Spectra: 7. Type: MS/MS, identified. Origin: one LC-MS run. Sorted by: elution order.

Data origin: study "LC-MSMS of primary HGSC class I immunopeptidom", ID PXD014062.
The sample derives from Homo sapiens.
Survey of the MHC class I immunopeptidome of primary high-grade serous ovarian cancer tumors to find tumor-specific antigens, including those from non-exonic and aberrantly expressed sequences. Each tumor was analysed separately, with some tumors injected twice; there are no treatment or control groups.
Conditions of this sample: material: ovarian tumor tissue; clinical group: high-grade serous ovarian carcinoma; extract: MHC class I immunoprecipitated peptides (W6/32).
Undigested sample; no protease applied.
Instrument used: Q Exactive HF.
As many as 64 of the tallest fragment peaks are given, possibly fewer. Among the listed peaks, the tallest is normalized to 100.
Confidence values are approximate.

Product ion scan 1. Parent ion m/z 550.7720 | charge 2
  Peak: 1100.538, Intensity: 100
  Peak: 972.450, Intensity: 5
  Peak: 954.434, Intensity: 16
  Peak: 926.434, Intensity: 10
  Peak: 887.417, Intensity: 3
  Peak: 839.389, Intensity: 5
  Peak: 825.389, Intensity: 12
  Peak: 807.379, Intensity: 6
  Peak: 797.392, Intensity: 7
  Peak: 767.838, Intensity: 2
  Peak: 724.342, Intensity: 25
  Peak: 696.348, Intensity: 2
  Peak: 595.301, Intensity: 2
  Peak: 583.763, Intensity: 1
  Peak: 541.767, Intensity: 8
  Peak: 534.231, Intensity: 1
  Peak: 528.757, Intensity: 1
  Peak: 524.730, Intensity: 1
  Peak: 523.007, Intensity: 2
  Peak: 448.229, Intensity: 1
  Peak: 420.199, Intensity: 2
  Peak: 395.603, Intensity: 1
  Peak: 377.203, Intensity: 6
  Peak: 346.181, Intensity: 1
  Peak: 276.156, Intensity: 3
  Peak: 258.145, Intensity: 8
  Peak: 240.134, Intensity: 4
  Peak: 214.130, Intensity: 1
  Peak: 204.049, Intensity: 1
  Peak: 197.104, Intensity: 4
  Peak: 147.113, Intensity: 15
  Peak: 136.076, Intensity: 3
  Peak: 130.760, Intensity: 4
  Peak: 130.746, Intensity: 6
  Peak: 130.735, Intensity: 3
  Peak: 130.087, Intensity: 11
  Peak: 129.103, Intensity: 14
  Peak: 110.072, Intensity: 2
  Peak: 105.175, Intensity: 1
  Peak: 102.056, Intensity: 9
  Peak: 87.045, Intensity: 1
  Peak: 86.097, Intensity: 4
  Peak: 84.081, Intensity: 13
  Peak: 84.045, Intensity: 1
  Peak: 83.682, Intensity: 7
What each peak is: 84.05 = E-18 immonium, 84.08 = K-17 immonium, 102.06 = E immonium, 129.10 = y1-18, 130.09 = y1-17, 136.08 = Y immonium, 147.11 = y1, 197.10 = b2-17, 214.13 = b2, 258.15 = y2-18, 276.16 = y2, 377.20 = y3, 448.23 = b4, 541.77 = precursor-18(2+), 595.30 = b5, 696.35 = a6, 724.34 = b6, 797.39 = a7, 807.38 = b7-18, 825.39 = b7, 887.42 = y7, 926.43 = a8, 954.43 = b8, 1100.54 = precursor
Plausible peptides:
1. GRAYFETEK: 99%

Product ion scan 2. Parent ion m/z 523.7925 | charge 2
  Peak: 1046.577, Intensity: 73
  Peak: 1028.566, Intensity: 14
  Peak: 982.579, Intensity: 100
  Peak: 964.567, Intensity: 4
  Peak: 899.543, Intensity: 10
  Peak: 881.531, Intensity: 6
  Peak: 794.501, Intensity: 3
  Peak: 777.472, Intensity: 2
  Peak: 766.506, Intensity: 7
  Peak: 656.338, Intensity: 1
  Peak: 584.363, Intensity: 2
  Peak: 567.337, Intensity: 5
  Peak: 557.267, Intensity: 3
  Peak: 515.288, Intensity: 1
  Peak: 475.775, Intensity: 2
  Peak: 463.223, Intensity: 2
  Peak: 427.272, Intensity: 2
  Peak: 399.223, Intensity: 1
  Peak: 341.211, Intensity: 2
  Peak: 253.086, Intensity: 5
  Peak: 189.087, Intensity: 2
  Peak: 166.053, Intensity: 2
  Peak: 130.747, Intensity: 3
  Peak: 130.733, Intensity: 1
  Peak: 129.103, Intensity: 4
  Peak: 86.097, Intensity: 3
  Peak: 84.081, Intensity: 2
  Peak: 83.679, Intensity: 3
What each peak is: 86.10 = L/I immonium, 166.05 = y1, 189.09 = y2-64, 253.09 = y2, 341.21 = b6(2+), 399.22 = y4-64, 463.22 = y4, 567.34 = b5-17, 584.36 = b5, 766.51 = a7, 777.47 = b7-17, 794.50 = b7, 881.53 = b8, 1046.58 = precursor
Plausible peptides:
1. RRTGIPISM[Oxidation]: 90%

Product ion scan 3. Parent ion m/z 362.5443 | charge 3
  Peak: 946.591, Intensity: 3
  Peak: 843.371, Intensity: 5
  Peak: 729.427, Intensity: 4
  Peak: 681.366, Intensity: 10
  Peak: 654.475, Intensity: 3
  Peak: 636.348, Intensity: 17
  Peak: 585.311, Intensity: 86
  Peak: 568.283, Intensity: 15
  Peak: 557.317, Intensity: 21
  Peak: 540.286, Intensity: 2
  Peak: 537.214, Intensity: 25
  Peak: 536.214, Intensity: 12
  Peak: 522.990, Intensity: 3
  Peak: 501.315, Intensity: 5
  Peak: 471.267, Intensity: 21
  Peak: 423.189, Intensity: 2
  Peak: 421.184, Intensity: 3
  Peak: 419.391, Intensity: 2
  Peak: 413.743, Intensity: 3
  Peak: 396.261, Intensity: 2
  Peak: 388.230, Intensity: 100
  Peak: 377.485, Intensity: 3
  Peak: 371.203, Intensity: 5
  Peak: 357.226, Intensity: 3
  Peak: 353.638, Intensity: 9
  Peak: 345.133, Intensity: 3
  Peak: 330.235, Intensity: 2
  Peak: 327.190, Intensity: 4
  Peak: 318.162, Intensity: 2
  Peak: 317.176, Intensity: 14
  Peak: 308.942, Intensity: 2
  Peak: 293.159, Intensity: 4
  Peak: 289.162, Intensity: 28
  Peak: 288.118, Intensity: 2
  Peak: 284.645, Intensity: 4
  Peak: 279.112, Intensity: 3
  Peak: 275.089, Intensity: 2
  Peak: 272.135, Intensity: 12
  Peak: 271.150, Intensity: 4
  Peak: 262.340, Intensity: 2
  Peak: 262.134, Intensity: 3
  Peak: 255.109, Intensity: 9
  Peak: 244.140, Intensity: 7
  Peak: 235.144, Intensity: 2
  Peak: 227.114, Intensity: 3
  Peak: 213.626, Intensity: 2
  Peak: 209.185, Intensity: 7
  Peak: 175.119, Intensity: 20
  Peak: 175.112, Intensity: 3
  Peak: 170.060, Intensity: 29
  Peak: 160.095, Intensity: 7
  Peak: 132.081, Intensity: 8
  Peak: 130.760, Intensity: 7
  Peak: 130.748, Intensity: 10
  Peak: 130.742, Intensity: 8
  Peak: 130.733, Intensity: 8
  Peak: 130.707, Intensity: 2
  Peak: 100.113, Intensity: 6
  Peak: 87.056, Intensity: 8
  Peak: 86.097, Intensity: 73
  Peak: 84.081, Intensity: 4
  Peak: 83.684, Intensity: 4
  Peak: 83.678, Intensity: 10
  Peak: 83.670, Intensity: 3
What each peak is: 86.10 = L/I immonium, 87.06 = N immonium, 175.12 = y1, 227.11 = b2-17, 244.14 = b2, 271.15 = y2-18, 272.14 = y2-17, 284.65 = b5-17(2+), 289.16 = y2, 293.16 = b5(2+), 357.23 = b3, 371.20 = y3-17, 388.23 = y3, 471.27 = b4, 501.32 = y4, 557.32 = a5, 568.28 = b5-17, 585.31 = b5, 681.37 = b6-17
Plausible peptides:
1. SRLNNIVNR: 99%

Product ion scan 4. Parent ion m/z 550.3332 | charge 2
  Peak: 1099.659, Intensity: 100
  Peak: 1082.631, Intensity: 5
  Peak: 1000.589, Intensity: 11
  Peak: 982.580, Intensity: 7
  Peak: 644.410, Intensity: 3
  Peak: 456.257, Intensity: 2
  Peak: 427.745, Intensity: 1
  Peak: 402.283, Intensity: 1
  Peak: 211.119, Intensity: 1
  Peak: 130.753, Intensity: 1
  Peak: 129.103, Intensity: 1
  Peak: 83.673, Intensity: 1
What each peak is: 211.12 = b2-17, 402.28 = y3, 427.75 = b7(2+), 456.26 = b4, 644.41 = y5, 982.58 = b8, 1099.66 = precursor
Plausible peptides:
1. ARLDLERKV: 90%

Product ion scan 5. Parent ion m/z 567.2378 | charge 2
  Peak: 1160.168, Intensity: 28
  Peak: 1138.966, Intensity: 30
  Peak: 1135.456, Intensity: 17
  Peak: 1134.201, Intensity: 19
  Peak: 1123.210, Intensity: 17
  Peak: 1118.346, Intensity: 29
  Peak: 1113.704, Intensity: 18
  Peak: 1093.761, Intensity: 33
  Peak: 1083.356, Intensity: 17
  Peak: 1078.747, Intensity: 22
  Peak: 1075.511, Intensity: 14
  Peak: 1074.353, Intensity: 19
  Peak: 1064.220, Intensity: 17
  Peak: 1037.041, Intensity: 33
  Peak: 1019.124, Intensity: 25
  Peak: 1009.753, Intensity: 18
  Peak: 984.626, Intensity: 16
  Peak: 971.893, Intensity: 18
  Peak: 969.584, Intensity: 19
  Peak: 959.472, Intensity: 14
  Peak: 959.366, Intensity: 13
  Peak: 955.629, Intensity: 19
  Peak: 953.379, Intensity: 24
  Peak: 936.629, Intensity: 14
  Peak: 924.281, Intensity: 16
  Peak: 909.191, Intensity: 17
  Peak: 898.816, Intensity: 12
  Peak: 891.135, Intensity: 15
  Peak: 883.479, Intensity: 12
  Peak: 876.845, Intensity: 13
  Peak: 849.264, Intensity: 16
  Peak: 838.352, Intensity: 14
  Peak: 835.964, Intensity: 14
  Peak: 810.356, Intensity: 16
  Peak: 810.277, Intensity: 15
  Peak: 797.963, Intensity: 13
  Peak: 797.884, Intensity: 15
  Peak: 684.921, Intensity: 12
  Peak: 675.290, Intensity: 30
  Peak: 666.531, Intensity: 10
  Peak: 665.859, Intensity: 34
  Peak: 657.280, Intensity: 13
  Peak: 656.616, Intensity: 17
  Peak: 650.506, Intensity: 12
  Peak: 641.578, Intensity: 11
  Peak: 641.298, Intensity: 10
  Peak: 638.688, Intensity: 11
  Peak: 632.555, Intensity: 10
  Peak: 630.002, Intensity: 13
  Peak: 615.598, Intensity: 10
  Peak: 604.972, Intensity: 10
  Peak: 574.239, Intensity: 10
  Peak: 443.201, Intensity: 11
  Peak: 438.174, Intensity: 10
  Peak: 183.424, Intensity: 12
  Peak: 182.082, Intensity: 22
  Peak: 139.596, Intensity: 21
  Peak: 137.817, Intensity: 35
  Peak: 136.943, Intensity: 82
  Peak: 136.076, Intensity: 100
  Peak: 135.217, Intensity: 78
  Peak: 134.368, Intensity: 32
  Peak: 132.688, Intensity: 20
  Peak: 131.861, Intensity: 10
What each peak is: 136.08 = Y immonium, 182.08 = y1, 443.20 = b4, 574.24 = b5, 657.28 = b6-18, 675.29 = b6, 810.36 = a7, 838.35 = b7
Plausible peptides:
1. GRNDMTYNY: 99%

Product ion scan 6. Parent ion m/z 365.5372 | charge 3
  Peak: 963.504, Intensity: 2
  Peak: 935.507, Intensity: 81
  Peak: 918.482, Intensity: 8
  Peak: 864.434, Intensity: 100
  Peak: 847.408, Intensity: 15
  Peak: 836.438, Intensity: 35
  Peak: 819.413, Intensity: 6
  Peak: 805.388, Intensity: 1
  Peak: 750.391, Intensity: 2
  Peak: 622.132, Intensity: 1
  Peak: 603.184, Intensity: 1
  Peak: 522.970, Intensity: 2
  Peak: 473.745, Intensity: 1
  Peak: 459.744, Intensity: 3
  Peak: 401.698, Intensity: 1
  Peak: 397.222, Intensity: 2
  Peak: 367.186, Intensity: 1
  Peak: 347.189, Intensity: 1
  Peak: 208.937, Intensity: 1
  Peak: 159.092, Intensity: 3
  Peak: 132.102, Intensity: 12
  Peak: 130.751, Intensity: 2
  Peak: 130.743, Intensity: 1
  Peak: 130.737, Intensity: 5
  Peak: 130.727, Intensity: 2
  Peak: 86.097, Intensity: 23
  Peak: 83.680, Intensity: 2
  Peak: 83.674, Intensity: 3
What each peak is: 86.10 = L/I immonium, 132.10 = y1, 159.09 = W immonium, 347.19 = b5(2+), 367.19 = b6-17(2+), 473.75 = b8-17(2+), 750.39 = b6, 836.44 = a7, 847.41 = b7-17, 864.43 = b7, 935.51 = a8, 963.50 = b8
Plausible peptides:
1. RRHWGGNVL: 99%

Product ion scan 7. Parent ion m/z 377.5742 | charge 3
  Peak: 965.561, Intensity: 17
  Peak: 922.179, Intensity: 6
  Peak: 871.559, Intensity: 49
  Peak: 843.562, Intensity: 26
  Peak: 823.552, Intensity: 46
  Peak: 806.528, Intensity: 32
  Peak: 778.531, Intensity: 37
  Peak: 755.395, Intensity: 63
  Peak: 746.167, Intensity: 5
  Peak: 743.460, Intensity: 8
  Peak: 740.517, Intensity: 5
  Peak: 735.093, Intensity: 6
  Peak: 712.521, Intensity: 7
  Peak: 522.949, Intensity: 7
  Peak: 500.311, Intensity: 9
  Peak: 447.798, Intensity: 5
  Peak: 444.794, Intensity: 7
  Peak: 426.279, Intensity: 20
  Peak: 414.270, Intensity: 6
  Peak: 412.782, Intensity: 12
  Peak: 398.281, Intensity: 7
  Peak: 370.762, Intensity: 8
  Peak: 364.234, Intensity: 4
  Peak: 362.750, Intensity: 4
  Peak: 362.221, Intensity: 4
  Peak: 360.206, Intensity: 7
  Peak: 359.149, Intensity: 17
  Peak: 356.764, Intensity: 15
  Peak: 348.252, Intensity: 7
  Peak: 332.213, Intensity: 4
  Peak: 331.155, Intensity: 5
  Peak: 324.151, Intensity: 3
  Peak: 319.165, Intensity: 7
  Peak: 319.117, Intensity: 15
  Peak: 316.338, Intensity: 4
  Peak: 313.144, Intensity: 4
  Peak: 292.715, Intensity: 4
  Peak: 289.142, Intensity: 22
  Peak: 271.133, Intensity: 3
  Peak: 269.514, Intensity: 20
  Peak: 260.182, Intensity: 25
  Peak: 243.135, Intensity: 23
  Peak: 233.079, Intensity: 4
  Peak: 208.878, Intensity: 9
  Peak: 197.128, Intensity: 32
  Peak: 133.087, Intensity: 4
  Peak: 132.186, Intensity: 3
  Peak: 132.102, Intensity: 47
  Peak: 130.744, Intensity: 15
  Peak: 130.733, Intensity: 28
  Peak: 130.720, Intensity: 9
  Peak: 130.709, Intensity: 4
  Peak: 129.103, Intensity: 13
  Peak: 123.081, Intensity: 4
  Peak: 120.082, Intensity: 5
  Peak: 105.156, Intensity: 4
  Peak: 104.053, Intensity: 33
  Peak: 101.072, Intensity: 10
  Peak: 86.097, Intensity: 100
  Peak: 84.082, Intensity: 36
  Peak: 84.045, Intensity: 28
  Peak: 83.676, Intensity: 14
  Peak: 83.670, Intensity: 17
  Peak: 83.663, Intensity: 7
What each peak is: 84.05 = Q-17 immonium, 84.08 = K-17 immonium, 86.10 = L/I immonium, 101.07 = Q immonium, 104.05 = M immonium, 132.10 = y1, 243.14 = y2-17, 370.76 = b6(2+), 500.31 = b8(2+), 712.52 = a6, 740.52 = b6, 843.56 = a7, 871.56 = b7
Plausible peptides:
1. KIRKTIMQL: 98%